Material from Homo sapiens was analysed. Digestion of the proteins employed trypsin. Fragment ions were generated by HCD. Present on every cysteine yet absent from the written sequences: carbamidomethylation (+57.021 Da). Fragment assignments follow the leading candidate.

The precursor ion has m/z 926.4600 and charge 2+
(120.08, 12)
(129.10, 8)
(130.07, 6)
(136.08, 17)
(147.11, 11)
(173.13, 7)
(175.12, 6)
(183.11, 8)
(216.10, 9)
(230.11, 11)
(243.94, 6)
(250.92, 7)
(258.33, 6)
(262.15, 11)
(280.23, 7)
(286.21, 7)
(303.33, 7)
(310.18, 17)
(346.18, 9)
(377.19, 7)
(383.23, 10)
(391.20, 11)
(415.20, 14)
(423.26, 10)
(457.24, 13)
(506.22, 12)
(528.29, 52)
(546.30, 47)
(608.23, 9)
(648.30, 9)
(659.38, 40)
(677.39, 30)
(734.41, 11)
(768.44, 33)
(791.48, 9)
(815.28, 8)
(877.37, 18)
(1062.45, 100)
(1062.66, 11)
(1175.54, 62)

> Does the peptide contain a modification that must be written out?
Yes, the following: deamidation on Q15.

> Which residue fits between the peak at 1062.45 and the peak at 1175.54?
Spacing 113.09 -> leucine or isoleucine (L/I), residue mass 113.08.

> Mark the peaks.
  136.08 imm Y
  173.13 a2
  175.12 y1
  183.11 b2-H2O
  262.15 y2
  346.18 b3-H2O
  391.20 y3
  506.22 y4
  546.30 b5-H2O
  648.30 y6
  659.38 b6-H2O
  677.39 b6
  877.37 y8
  1062.45 y10
  1175.54 y11

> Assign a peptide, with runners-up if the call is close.
1) SIYSLILGQDNAADQ(deam)SR (prob. 0.99)

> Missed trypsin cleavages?
It has none.

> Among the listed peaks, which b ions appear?
b6.

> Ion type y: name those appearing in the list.
y1, y2, y3, y4, y6, y8, y10 and y11.